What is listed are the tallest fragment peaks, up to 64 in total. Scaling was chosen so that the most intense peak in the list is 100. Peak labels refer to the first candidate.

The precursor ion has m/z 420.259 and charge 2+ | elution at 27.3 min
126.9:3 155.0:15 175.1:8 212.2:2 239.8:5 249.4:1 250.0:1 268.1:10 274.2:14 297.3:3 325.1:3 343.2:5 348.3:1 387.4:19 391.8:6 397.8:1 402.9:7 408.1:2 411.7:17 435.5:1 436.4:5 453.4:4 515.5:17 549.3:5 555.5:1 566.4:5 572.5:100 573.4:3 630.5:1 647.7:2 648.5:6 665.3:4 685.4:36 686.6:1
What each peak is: y1 at 175.1, y2 at 274.2, y3 at 387.4, y4 at 515.5, y5 at 572.5, y6 at 685.4, y6^2 at 343.2, y7^2 at 391.8, b2 at 155.0, b3 at 268.1, b4 at 325.1, b5 at 453.4, b6 at 566.4, b7 at 665.3, b5-NH3 at 436.4, b6-NH3 at 549.3, b7-NH3 at 648.5, a2 at 126.9, a4 at 297.3, y5 13C at 573.4, y6 13C at 686.6
Likeliest peptide: GPLGQLVR (confidence 99%)
Mods: none | Elemental formula: C37H66N12O10 | Monoisotopic mass: 838.5025 Da | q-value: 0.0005 | Source protein: Large ribosomal subunit protein uL6 (rplF, A0A1F2PM65) | Species: Acetobacterium wieringae | Order not shown by the fragments: none

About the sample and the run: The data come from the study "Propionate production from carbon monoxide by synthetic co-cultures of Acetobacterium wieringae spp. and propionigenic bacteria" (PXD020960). Species in the dataset: Acetobacterium wieringae and Anaerotignum neopropionicum DSM 3847. Sample conditions: strain: Acetobacterium wieringae strain JM + Anaerotignum neopropionicum DSM 3847; material: cell pellet; treatment: carbon monoxide with 20 mM acetate; medium: basal medium with 1 mM formate, 0.1 g/L yeast extract, 20 mM acetate, CO/N2/CO2 (50:30:20) headspace; time: day 15; extract: SDS lysate, in-gel trypsin digest; fraction: gel slice 3. Cleavage enzyme: trypsin. Which instrument and fragmentation? LTQ Orbitrap and CID. Fragments were measured at unit resolution, so match them within 0.5 m/z.